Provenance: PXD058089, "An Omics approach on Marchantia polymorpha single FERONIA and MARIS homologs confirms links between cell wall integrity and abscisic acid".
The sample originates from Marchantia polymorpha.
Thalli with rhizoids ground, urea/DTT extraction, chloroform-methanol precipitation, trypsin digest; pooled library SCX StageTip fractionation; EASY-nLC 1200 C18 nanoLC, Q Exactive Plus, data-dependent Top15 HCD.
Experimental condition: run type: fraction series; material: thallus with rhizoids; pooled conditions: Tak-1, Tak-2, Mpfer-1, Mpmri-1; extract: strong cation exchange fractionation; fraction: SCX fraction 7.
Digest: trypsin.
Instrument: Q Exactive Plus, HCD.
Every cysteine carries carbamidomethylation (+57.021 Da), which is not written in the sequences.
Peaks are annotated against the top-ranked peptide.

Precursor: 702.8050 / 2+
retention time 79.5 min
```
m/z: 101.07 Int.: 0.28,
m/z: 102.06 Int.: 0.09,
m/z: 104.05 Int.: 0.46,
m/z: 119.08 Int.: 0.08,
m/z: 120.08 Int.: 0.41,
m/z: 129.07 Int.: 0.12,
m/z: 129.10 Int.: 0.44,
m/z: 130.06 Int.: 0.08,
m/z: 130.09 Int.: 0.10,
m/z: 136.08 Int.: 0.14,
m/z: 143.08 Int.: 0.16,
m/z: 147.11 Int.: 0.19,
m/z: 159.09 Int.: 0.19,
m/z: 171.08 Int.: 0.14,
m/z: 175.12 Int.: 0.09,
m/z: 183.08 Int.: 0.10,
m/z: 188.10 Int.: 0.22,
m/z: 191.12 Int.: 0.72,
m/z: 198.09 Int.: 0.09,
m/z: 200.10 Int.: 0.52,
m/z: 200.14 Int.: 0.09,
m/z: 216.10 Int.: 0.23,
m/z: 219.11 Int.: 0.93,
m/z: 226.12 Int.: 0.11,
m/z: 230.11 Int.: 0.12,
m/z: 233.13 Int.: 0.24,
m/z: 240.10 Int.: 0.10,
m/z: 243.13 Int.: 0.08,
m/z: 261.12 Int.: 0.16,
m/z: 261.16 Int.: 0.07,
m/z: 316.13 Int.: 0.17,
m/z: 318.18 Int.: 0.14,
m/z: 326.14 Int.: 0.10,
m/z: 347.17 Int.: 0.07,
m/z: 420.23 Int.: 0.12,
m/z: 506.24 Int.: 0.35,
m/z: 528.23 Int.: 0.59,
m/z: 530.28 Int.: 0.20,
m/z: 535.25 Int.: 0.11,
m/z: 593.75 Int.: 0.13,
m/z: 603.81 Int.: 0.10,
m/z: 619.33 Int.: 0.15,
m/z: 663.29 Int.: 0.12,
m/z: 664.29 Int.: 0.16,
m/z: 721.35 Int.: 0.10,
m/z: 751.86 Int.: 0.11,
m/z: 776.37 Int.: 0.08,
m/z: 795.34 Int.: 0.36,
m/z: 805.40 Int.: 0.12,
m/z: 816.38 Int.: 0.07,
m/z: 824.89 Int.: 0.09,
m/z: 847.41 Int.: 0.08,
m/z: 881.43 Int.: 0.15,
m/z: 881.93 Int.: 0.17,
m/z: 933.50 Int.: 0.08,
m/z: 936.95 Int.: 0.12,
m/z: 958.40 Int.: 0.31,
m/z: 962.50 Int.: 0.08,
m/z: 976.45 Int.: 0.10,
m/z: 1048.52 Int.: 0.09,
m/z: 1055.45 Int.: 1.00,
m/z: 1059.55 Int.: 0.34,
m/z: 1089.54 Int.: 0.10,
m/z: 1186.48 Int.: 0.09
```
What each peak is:
147.11 → y1
420.23 → y3
535.25 → y4
664.29 → y5
795.34 → y6
958.40 → y7
1055.45 → y8
528.23 → y8^2
593.75 → y9^2
219.11 → b2
129.10 → y1-H2O
130.09 → y1-NH3
191.12 → a2
233.13 → int PY-CO
261.12 → int PY
102.06 → immonium E
104.05 → immonium M
120.08 → immonium F
136.08 → immonium Y
Sequences that fit:
1. AFMPYMEDCLK (firm)
Mods: only the fixed ones
Molecular formula: C62H93N13O18S3
Error: +2.2 ppm
Species: Marchantia polymorpha
Precursor neutral mass: 1403.595 Da
Residues whose order the peaks leave open: A1-F2, C9-L10
Likely co-fragmented peptide: AQFPGAISMEIGGK [z=2] - b2 200.10, y3 261.16, b3 347.17, y7 721.35, y11 1059.55